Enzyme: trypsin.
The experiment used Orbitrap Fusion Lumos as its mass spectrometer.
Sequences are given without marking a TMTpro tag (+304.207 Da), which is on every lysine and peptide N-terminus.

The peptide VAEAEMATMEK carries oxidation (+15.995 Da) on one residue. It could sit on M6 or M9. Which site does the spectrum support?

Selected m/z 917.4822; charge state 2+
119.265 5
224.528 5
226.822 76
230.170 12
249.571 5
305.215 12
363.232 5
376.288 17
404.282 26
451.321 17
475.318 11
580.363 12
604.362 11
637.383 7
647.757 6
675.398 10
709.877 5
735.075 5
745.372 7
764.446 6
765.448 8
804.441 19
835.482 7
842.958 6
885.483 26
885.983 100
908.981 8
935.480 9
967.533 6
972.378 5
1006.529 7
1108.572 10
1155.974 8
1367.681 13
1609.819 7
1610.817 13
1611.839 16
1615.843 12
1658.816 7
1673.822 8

Site assignment: M9 (VAEAEMATM(+15.99)EK). A fit to b6 at 935.480 and b7 at 1006.529 is obtained with M9 and not with M6.

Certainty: very high, 98%
Fragment matches: 451.321 (y1), 580.363 (y2), 404.282 (b1), 475.318 (b2), 604.362 (b3), 675.398 (b4), 804.441 (b5), 935.480 (b6), 1006.529 (b7), 764.446 (y4-CH4SO), 835.482 (y5-CH4SO), 376.288 (a1), 885.483 (precursor-CH4SO++), 908.981 (precursor-NH3++), 305.215 (intact tag)